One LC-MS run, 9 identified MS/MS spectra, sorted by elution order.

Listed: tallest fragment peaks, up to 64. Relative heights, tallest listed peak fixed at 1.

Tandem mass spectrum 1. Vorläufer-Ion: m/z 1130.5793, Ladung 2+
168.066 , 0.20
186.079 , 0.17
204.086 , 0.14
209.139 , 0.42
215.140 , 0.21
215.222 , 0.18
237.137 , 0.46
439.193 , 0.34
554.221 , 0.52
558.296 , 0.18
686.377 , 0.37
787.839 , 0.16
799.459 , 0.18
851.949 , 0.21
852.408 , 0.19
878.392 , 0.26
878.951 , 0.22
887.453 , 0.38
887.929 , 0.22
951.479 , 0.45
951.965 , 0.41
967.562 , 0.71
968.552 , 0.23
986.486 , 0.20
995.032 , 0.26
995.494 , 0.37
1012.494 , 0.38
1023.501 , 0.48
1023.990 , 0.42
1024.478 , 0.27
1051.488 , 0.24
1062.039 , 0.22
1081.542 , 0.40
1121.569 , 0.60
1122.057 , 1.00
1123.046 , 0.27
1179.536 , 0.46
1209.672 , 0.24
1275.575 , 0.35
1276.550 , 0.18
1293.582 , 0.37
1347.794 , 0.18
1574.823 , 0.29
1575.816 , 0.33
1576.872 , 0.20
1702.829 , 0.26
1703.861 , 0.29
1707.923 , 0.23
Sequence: HVSDDMKTHKNPALKAQSGPV
Chance of being right: 0.99
Next best: -
Molecular formula: C96H158N30O31S
Mass error: +0.5 ppm
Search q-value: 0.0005
Fragment assignments: 209.139 -> a2; 215.140 -> y2; 237.137 -> b2; 439.193 -> b4; 554.221 -> b5; 558.296 -> y6; 686.377 -> y7; 799.459 -> y8; 851.949 -> b15^2+; 878.951 -> b16-NH3^2+; 887.453 -> b16^2+; 951.479 -> b17^2+; 967.562 -> y10; 986.486 -> b18-NH3^2+; 1012.494 -> y19^2+; 1023.501 -> b19^2+; 1062.039 -> y20^2+; 1121.569 -> parent-H2O^2+; 1122.057 -> parent-NH3^2+; 1179.536 -> b10; 1209.672 -> y12; 1275.575 -> b11-H2O; 1276.550 -> b11-NH3; 1293.582 -> b11; 1702.829 -> b15

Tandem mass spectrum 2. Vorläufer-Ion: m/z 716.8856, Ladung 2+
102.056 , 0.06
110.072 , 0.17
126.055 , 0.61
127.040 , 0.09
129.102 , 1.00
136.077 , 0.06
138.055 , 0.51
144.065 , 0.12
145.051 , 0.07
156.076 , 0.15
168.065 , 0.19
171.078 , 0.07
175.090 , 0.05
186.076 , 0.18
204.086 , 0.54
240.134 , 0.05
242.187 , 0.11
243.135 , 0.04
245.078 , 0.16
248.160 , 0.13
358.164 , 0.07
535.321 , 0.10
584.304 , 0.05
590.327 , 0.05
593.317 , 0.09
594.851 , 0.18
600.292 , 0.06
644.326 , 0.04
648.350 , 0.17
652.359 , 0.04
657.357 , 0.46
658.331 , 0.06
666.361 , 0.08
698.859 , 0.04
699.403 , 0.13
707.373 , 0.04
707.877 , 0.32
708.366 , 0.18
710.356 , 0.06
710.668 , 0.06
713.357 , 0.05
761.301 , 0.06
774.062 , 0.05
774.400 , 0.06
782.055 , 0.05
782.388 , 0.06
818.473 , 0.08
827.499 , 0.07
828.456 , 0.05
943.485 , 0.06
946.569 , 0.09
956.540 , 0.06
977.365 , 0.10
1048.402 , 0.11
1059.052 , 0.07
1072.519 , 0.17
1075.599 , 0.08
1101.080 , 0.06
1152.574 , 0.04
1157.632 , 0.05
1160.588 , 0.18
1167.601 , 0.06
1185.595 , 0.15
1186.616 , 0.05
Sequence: EDLEKTRAELKT
Chance of being right: 0.99
Next best: -
Molecular formula: C60H105N17O23
Mass error: -0.2 ppm
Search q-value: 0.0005
Fragment assignments: 102.056 -> a1; 245.078 -> b2; 248.160 -> y2; 358.164 -> b3; 584.304 -> b10-H2O^2+; 593.317 -> b10^2+; 594.851 -> y10^2+; 648.350 -> b11-H2O^2+; 652.359 -> y11^2+; 657.357 -> b11^2+; 699.403 -> y6-H2O; 707.877 -> parent-H2O^2+; 708.366 -> parent-NH3^2+; 818.473 -> y7; 943.485 -> b8; 946.569 -> y8; 1072.519 -> b9; 1075.599 -> y9; 1167.601 -> b10-H2O; 1185.595 -> b10

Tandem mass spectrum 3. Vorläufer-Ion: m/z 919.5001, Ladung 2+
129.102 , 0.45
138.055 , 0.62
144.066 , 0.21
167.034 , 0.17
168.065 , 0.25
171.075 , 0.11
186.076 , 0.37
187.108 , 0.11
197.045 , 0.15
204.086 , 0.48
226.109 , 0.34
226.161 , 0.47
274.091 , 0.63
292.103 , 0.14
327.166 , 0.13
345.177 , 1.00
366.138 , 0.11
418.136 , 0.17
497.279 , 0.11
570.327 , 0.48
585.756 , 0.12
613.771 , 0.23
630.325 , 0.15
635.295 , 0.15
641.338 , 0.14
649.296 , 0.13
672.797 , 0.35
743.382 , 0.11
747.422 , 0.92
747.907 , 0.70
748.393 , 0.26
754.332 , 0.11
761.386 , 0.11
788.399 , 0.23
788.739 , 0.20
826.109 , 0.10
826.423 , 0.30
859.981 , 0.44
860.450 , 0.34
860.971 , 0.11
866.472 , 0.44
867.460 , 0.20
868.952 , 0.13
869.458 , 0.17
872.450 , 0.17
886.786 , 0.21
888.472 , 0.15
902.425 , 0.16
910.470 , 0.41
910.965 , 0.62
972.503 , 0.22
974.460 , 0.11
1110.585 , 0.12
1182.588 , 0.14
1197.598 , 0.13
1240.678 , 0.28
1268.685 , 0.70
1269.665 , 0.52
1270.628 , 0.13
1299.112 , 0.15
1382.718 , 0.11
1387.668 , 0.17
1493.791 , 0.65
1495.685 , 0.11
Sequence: SGPVRSGPKPFSAPKPQT
Chance of being right: 0.90
Next best: -
Molecular formula: C82H132N24O24
Mass error: +0.6 ppm
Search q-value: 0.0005
Fragment assignments: 327.166 -> y3-H2O; 345.177 -> y3; 497.279 -> b5; 570.327 -> y5; 641.338 -> b7; 747.422 -> b15^2+; 859.981 -> b17^2+; 866.472 -> b9; 867.460 -> y17-NH3^2+; 972.503 -> y9; 1110.585 -> b11; 1240.678 -> a13; 1268.685 -> b13

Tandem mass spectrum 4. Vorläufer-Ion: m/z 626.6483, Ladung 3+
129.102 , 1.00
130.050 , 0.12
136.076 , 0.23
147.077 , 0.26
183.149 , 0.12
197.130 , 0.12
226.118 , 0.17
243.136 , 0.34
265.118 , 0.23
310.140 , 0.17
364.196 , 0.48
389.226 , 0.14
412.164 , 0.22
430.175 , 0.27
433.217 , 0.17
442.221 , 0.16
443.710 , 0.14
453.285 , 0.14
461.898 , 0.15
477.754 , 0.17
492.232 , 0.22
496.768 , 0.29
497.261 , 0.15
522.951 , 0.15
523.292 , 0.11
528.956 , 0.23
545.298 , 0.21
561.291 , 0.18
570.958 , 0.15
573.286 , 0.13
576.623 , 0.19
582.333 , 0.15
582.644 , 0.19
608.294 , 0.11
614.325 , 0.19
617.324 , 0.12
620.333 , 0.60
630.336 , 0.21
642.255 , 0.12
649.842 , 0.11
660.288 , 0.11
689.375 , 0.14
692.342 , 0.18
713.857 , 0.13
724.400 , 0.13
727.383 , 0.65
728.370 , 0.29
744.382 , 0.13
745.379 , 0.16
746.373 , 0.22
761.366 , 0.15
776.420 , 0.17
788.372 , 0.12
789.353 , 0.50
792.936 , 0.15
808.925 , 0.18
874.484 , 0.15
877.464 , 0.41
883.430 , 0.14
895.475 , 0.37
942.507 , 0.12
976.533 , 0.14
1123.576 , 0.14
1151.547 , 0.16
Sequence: FRPGDSEPPPAPGAQRAQ
Chance of being right: 0.90
Next best: -
Molecular formula: C81H124N26O26
Mass error: +2.7 ppm
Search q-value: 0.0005
Fragment assignments: 130.050 -> y1-NH3; 147.077 -> y1; 226.118 -> int APG; 364.196 -> y7^2+; 443.710 -> b8^2+; 492.232 -> b9^2+; 496.768 -> y10^2+; 545.298 -> y11^2+; 573.286 -> b5; 630.336 -> y6; 727.383 -> y7; 789.353 -> b7; 895.475 -> y9; 1151.547 -> b11
Likely interfering peptide: EYHTEKLVTSKGDKEL [z=3] - 430.175 -> b3; 561.291 -> y5; 776.420 -> y7; 877.464 -> y8; 976.533 -> y9

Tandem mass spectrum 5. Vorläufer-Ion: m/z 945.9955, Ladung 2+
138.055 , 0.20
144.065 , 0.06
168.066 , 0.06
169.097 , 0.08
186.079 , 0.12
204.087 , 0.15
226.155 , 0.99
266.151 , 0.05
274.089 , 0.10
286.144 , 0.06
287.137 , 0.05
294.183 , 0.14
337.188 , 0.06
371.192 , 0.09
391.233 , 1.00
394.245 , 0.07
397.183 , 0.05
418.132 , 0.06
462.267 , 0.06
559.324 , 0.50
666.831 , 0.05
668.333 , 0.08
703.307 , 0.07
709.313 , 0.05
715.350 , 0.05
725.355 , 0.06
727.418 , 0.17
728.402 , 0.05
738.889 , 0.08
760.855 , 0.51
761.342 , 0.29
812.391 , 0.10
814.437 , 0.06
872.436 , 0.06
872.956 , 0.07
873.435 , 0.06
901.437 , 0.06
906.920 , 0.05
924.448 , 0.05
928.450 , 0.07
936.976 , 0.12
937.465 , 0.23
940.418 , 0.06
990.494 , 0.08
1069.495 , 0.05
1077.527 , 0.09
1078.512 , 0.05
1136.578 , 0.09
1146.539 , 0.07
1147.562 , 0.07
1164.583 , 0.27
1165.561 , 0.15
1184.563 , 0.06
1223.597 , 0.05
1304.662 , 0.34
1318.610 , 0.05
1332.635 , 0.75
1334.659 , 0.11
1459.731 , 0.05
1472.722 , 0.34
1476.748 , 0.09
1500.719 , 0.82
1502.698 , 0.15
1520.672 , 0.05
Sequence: ANTQPRGPPASSPAPAPKF
Chance of being right: 0.99
Next best: -
Molecular formula: C84H131N25O25
Mass error: +0.9 ppm
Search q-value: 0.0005
Fragment assignments: 287.137 -> b3; 294.183 -> y2; 391.233 -> y3; 394.245 -> int PAPK; 397.183 -> b4-H2O; 462.267 -> y4; 559.324 -> y5; 666.831 -> b14^2+; 668.333 -> b6; 715.350 -> b15^2+; 725.355 -> b7; 727.418 -> y7; 738.889 -> y15^2+; 814.437 -> y8; 936.976 -> parent-H2O^2+; 937.465 -> parent-NH3^2+; 990.494 -> b10; 1077.527 -> b11; 1136.578 -> a12; 1146.539 -> b12-H2O; 1147.562 -> b12-NH3; 1164.583 -> b12; 1304.662 -> a14; 1332.635 -> b14; 1459.731 -> y15-NH3; 1500.719 -> b16

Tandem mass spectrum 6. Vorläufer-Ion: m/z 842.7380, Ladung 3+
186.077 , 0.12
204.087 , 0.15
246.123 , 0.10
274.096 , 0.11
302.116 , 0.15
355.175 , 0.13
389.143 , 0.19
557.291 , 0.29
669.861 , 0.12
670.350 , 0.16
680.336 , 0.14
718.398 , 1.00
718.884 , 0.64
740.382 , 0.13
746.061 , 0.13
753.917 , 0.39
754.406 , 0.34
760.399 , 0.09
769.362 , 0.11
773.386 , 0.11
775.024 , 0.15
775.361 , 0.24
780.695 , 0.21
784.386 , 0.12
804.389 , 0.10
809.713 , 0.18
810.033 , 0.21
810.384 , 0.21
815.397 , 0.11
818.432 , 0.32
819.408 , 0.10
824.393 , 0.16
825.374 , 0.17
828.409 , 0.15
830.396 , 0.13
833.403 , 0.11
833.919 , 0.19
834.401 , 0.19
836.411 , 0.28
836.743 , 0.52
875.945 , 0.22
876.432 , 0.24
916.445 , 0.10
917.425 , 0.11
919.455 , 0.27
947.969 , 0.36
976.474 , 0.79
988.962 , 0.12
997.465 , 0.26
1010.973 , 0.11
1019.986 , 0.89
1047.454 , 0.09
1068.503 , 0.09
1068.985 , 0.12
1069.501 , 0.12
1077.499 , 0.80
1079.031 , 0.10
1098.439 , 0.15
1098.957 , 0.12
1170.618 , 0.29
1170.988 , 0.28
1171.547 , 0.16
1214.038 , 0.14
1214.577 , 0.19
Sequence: VSWDSGGSDEAPPKPSRPGYPSPR
Chance of being right: 0.99
Next best: -
Molecular formula: C110H164N32O37
Mass error: -0.5 ppm
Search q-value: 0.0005
Fragment assignments: 355.175 -> b3-H2O; 389.143 -> int SWD; 557.291 -> y10^2+; 669.861 -> y12^2+; 718.398 -> y13^2+; 753.917 -> y14^2+; 773.386 -> y7; 780.695 -> y22^3+; 809.713 -> y23^3+; 818.432 -> y15^2+; 836.743 -> parent-H2O^3+; 875.945 -> y16^2+; 917.425 -> b18-NH3^2+; 919.455 -> y17^2+; 947.969 -> y18^2+; 976.474 -> y19^2+; 1010.973 -> y20-H2O^2+; 1019.986 -> y20^2+; 1068.503 -> y21-H2O^2+; 1068.985 -> y21-NH3^2+; 1077.499 -> y21^2+; 1214.038 -> y23^2+

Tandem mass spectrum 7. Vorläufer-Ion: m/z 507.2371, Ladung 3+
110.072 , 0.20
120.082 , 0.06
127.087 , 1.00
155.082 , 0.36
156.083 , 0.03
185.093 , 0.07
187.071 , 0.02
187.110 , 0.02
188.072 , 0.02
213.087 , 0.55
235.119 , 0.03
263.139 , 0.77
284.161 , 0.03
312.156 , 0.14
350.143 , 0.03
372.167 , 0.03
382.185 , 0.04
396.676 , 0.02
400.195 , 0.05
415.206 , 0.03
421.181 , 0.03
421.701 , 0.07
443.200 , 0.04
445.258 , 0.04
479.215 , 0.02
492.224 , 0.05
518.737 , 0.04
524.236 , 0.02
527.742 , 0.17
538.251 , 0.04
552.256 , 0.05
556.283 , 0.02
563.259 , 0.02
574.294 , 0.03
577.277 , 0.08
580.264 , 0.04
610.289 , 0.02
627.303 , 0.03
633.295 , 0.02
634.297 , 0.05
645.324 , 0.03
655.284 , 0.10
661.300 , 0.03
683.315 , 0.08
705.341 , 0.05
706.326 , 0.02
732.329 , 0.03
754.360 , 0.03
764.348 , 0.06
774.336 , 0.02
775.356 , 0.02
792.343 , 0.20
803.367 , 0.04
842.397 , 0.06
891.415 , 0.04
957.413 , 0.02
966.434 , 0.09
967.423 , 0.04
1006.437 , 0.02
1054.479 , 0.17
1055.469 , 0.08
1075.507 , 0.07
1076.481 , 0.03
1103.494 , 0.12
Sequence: GPPDVPDHAAYHPF
Chance of being right: 0.99
Next best: -
Molecular formula: C71H94N18O20
Mass error: +0.2 ppm
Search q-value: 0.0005
Fragment assignments: 110.072 -> imm H; 120.082 -> imm F; 127.087 -> a2; 155.082 -> b2; 156.083 -> b2 isotope; 185.093 -> int PD-CO; 213.087 -> int PD; 235.119 -> int HP; 263.139 -> y2; 312.156 -> int PDV; 350.143 -> int PDH; 372.167 -> int AYH; 382.185 -> y3-H2O; 400.195 -> y3; 421.181 -> int PDHA; 421.701 -> y7^2+; 479.215 -> y8^2+; 492.224 -> int PDHAA; 518.737 -> y9-H2O^2+; 524.236 -> int PDVPD; 527.742 -> y9^2+; 563.259 -> y4; 577.277 -> y10^2+; 634.297 -> y5; 655.284 -> int PDHAAY; 683.315 -> y12^2+; 705.341 -> y6; 842.397 -> y7; 957.413 -> y8; 1054.479 -> y9

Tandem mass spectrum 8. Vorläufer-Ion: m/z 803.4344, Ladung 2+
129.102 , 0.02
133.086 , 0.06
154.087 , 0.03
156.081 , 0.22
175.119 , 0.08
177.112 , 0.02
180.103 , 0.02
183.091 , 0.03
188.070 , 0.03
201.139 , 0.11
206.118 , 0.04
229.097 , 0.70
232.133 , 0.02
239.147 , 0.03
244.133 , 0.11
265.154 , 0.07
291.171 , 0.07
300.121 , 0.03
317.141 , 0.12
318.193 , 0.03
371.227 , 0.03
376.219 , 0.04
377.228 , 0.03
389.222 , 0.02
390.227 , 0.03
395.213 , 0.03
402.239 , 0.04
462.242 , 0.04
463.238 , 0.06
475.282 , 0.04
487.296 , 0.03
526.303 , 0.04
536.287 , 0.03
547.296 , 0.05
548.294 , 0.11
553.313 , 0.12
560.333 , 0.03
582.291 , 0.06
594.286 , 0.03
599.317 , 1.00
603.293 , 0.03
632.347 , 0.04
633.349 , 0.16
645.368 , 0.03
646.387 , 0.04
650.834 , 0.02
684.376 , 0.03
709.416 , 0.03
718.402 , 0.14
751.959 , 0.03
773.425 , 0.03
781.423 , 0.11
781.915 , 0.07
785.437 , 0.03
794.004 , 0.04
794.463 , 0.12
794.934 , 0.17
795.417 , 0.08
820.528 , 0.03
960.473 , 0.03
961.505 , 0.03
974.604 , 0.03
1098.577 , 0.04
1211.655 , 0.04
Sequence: THRIHWESASLLR
Chance of being right: 0.90
Next best: -
Molecular formula: C71H112N24O19
Mass error: +0.4 ppm
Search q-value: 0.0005
Fragment assignments: 175.119 -> y1; 395.213 -> b3; 594.286 -> b10-H2O^2+; 603.293 -> b10^2+; 645.368 -> b5; 646.387 -> y6; 650.834 -> b11-H2O^2+; 684.376 -> y11^2+; 794.934 -> parent-NH3^2+; 960.473 -> b7; 961.505 -> y8; 1098.577 -> y9; 1211.655 -> y10

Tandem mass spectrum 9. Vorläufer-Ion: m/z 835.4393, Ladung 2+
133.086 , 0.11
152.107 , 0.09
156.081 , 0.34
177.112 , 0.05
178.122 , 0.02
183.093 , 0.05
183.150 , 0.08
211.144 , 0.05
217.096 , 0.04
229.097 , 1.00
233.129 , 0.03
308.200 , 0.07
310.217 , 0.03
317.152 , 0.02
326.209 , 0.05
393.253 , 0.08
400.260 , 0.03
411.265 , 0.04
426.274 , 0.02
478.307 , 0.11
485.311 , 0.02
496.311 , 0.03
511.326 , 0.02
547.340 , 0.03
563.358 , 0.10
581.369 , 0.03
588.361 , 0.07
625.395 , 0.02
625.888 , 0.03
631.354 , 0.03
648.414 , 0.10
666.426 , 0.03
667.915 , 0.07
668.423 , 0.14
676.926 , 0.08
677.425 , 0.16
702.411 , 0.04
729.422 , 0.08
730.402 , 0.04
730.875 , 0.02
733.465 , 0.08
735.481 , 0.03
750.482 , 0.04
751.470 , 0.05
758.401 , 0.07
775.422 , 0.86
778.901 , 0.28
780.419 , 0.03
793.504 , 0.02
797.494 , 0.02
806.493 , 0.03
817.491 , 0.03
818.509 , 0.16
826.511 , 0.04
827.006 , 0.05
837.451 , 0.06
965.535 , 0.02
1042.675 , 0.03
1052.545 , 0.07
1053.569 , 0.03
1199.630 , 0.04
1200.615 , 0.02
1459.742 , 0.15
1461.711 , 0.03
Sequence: LPPYFSQGPSNRPPI
Chance of being right: 0.99
Next best: -
Molecular formula: C78H116N20O21
Mass error: +1.0 ppm
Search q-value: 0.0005
Fragment assignments: 183.150 -> a2; 211.144 -> b2; 308.200 -> b3; 326.209 -> y3; 778.901 -> y14^2+; 837.451 -> y8; 965.535 -> y9; 1052.545 -> y10; 1199.630 -> y11; 1459.742 -> y13

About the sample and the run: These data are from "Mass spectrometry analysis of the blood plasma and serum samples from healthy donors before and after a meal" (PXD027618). Derived from Homo sapiens. Healthy donors gave serum before a meal and 3, 5, 7 and 9 h after a meal to follow how microbiota-derived (non-human) peptides in the bloodstream change over time after food intake. Serum peptidomes were searched against a combined human and human-microbiota protein database. Sample conditions: material: blood serum; clinical group: healthy; extract: endogenous peptides (below 10 kDa ultrafiltrate, C18 desalted). Peptides analyzed as is, no protease digest. The instrument in this experiment was Q Exactive HF.